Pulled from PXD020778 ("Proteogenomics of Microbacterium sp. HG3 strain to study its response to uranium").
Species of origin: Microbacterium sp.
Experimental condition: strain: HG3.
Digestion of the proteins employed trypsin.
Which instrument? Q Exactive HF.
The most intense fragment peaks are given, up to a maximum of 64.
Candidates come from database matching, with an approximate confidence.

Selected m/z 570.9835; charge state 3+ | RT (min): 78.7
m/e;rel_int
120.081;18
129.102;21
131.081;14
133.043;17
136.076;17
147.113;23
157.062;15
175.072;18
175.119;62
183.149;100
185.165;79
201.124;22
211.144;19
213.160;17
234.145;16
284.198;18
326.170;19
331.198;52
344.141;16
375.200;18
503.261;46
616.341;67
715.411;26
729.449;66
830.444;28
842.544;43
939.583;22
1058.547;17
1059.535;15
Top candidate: VIAAAAGVDIDVLQAER
Chance of being right: 0.99
Could also be: nothing close
Formula: C74H127N21O25 | Neutral mass: 1709.929 Da | Order not fixed by the main ion series: V1-I2, A4-V8, D9-I10, A15-E16
Peak identities:
y(1): 175.12
a(2): 185.17
b(2): 213.16
b(3): 284.20
y(3): 375.20
y(4): 503.26
y(5): 616.34
y(6): 715.41
y(7): 830.44
y(9): 1058.55